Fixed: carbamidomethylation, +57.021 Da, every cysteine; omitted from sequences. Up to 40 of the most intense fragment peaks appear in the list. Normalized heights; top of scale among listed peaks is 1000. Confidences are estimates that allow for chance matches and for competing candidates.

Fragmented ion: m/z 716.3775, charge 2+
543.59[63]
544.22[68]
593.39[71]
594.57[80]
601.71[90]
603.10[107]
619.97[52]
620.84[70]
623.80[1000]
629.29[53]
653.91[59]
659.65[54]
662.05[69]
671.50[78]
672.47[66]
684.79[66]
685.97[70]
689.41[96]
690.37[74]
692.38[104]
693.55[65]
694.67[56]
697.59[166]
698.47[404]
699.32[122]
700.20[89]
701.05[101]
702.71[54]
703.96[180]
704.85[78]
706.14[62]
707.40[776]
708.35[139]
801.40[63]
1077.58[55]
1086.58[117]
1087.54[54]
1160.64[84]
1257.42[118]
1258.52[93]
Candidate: ILQEFTGEEIPR (confidence 99%)
Elemental formula: C64H102N16O21
Matched intensity: 26%
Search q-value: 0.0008
Organism: Ceratopteris richardii
Order not shown by the fragments: L2-Q3, E4-F5, T6-I10
Peak identities: 603.10 a5 or y10(2+), 659.65 y11(2+), 707.40 p-H2O(2+), 801.40 y7, 1077.58 y9, 1160.64 b10, 1257.42 b11, 1258.52 b11+i

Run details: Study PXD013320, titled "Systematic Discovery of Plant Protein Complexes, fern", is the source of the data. The sample was prepared from Ceratopteris richardii. Conditions of this sample: run type: fraction series; material: frond extract; extract: native extract, size exclusion chromatography. The proteins underwent trypsin digestion. Run on Orbitrap Fusion. MS2 resolution: low (0.5 m/z tolerance).